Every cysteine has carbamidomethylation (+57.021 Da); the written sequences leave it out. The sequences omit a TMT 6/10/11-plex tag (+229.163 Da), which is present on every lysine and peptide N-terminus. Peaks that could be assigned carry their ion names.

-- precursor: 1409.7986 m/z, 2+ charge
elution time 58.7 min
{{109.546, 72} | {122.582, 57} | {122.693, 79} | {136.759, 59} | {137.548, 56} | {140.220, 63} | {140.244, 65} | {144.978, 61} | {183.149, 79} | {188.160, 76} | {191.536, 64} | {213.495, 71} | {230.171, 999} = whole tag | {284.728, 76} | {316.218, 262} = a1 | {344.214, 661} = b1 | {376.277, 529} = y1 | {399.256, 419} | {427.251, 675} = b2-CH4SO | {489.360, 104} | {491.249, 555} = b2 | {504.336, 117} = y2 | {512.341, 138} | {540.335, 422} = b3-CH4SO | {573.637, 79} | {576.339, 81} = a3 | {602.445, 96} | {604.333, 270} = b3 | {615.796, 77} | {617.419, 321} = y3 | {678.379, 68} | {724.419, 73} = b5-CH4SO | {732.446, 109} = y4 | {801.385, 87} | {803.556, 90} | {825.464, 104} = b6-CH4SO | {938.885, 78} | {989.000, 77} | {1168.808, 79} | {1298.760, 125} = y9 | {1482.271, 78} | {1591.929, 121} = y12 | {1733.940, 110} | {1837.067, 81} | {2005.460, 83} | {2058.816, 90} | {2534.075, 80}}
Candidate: NM[Oxidation]LPSTPLQPPVPNLLEDIQK
Match confidence: 90%
Mods: oxidation on M2
Precursor error: +3.9 ppm
Matched intensity: 66%
Bonds covered: 9 of 20
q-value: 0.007
Taxon: Mus musculus

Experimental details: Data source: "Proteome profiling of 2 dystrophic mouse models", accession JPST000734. Organism of origin: Mus musculus. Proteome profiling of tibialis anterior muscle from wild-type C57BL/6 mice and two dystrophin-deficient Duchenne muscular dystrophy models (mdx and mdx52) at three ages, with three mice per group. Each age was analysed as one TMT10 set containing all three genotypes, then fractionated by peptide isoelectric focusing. Recorded for this sample: strain: C57BL/6 background; material: tibialis anterior muscle; health: mixed: healthy and Duchenne muscular dystrophy models; multiplexed genotypes: wild type, mdx, mdx52 (3 mice each); fraction: IEF fraction 48. Protease for the digest: trypsin. For these measurements the instrument was Q Exactive and fragmentation was done by HCD.